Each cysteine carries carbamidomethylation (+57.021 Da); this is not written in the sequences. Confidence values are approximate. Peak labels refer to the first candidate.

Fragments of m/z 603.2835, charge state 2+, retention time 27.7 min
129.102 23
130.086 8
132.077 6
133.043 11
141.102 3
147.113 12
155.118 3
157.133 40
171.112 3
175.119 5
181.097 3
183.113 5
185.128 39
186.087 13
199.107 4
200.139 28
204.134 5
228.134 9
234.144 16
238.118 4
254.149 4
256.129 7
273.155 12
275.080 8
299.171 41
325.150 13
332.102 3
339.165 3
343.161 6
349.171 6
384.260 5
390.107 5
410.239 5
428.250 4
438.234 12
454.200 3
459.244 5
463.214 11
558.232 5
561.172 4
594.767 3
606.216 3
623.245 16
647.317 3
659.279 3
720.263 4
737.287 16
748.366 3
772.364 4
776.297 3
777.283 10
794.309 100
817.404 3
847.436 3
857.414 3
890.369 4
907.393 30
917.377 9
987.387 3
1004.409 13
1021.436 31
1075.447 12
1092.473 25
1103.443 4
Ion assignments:
y1 147.113
y2 234.144
y3 349.171
y4 463.214
y5 623.245
y6 737.287
y7 794.309
y8 907.393
y8^2+ 454.200
y9 1021.436
y10 1092.473
b2 185.128
b3 299.171
y1-H2O 129.102
y1-NH3 130.086
y5-NH3 606.216
y6-NH3 720.263
y7-H2O 776.297
y7-NH3 777.283
y8-NH3 890.369
y9-NH3 1004.409
y10-NH3 1075.447
a2 157.133
prec-NH3^2+ 594.767
internal-LG 171.112
internal-AN 186.087
internal-NL-CO 200.139
internal-NL 228.134
internal-NC 275.080
internal-GNC 332.102
internal-CND 390.107
C(cam) immonium 133.043
Top candidate: IANLGNCNDSK (prob. 0.99)
Calculated mass: 1204.5506 Da; Mass error: +1.5 ppm; Matched intensity: 78%; Bond coverage: 10 of 10; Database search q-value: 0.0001; Protein match: Protein S100-A14 (S100A14, Q3MHP3); Residues: 68-78; Taxon: Bos taurus

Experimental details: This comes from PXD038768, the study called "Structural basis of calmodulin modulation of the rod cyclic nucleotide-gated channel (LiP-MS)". Sample organism: Bos taurus. The sample: material: rod outer segment membranes. enzyme=trypsin. Fragmentation by HCD; spectra measured on Orbitrap Exploris 480.